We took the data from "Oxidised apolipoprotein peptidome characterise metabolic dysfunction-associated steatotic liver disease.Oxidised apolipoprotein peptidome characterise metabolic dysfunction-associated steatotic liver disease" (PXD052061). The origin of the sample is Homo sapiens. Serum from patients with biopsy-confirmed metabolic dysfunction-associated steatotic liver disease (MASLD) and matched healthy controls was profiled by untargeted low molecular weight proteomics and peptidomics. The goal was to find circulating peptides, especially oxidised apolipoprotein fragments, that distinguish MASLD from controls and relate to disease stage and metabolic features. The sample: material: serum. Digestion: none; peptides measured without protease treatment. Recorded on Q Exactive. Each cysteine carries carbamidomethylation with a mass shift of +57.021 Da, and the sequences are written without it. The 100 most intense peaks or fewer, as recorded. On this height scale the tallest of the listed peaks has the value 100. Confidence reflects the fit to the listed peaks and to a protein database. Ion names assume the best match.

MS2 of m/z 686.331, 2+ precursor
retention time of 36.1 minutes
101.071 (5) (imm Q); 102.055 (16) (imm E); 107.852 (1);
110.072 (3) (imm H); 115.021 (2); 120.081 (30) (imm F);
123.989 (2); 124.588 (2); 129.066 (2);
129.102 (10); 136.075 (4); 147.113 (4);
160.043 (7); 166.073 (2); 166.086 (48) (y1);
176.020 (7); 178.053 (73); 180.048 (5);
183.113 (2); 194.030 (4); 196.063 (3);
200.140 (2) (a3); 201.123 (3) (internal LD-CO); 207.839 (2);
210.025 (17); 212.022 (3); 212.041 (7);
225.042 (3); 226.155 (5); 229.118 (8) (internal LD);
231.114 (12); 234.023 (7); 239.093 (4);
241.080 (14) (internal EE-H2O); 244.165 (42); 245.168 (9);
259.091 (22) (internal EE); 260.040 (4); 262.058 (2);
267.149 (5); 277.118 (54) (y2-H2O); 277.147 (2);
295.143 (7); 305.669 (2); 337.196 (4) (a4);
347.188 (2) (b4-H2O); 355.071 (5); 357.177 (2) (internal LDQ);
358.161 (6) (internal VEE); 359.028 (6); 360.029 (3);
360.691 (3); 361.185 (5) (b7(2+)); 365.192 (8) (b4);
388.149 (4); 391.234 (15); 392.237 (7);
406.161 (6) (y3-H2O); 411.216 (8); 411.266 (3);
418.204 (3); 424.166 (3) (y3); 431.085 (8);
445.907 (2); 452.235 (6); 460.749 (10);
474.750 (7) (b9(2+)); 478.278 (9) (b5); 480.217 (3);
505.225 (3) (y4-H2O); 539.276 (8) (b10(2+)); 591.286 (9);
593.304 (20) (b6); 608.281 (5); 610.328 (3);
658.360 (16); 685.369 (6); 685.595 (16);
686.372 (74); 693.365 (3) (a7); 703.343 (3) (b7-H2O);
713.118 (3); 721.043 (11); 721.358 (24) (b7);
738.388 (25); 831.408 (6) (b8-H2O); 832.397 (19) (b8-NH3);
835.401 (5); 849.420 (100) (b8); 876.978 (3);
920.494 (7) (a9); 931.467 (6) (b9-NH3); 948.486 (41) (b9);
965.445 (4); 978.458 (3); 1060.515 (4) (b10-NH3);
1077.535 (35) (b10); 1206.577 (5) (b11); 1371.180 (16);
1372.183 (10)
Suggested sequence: LGGHLDQQVEEF
Chance of being right: 99%
PTMs: none | Share of listed intensity explained: 49% | Bond coverage: 8 of 11 | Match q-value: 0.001 | Organism: Homo sapiens | Neutral mass: 1370.647 Da